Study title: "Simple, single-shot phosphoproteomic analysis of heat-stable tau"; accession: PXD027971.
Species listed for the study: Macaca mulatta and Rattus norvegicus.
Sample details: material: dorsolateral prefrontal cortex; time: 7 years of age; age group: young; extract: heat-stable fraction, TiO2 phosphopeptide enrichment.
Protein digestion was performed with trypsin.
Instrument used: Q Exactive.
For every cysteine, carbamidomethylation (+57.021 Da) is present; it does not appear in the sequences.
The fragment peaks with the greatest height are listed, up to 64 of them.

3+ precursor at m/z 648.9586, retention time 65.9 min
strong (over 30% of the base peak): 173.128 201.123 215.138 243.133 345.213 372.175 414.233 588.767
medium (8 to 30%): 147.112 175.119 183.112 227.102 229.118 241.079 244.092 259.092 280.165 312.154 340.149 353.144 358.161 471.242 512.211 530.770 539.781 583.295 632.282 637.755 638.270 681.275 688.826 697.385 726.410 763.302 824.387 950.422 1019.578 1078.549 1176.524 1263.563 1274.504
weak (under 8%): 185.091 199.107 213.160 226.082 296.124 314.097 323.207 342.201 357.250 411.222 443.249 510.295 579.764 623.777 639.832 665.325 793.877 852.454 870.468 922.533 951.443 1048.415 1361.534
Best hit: IEEVLSPEGS[Phospho]PSKS[Phospho]PTK (0.98)
Mods: phosphorylation on S10 and phosphorylation on S14
Formula: C77H131N19O35P2
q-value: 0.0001
Neutral mass: 1943.854 Da
Ion assignments:
147.112 → y1
345.213 → y3
512.211 → y4
824.387 → y7
1048.415 → y9
1274.504 → y11
637.755 → y11++
1361.534 → y12
681.275 → y12++
243.133 → b2
372.175 → b3
471.242 → b4
414.233 → y4-H3PO4
726.410 → y7-H3PO4
950.422 → y9-H3PO4
1176.524 → y11-H3PO4
588.767 → y11-H3PO4++
1263.563 → y12-H3PO4
632.282 → y12-H3PO4++
688.826 → y13-H3PO4++
215.138 → a2
443.249 → a4
173.128 → int(LS-CO)
183.112 → int(LS-H2O)
185.091 → int(SP)
199.107 → int(PT)
201.123 → int(LS)
213.160 → int(VL)
227.102 → int(PE)
229.118 → int(EV)
241.079 → int(EE-H2O)
259.092 → int(EE)
340.149 → int(EEV-H2O)
342.201 → int(EVL)
358.161 → int(EEV)